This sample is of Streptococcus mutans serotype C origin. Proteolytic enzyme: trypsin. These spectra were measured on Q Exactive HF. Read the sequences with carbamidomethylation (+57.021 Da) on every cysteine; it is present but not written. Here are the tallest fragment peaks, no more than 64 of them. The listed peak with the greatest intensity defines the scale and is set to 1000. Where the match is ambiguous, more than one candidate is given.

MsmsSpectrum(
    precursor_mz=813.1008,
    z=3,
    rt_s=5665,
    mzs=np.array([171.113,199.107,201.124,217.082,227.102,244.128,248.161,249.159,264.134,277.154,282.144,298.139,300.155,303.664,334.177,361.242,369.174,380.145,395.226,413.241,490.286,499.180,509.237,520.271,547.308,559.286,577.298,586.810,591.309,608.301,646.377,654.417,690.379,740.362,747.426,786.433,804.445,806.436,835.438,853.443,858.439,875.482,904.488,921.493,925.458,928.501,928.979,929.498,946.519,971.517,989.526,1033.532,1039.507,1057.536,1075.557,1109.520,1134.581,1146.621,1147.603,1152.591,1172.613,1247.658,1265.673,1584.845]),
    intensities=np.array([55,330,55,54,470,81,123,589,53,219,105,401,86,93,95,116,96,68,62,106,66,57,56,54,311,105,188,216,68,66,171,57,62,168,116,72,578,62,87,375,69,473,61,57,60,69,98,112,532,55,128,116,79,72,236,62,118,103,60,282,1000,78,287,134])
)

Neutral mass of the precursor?
(m/z − 1.00728) × 3 = 2436.281 Da.

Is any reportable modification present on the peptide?
No, nothing to report.

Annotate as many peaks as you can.
y2 248.16 | y3 361.24 | y4 490.29 | y5 547.31 | y6 646.38 | y7 747.43 | y8 804.45 | y9 875.48 | y10 946.52 | y11 1075.56 | y12 1172.61 | y12 2+ 586.81 | y16 1584.85 | b2 277.15 | b3 334.18 | b6 740.36 | b7 853.44 | b10 1152.59 | b11 1265.67 | y8-H2O 786.43 | y10-H2O 928.50 | y10-NH3 929.50 | b7-H2O 835.44 | b9-H2O 1033.53 | b10-H2O 1134.58 | b11-H2O 1247.66 | a2 249.16 | int(PT-CO) 171.11 | int(PT) 199.11 | int(TV) 201.12 | int(PE) 227.10 | int(DK) 244.13 | int(PTT-H2O) 282.14 | int(PEA) 298.14 | int(PTT) 300.16 | int(PEAA) 369.17 | int(LPTT) 413.24 | int(YGYD) 499.18

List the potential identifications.
IYGYDKLPTTLPEAAGTVGELTK
Conf.: confident
Runners-up: none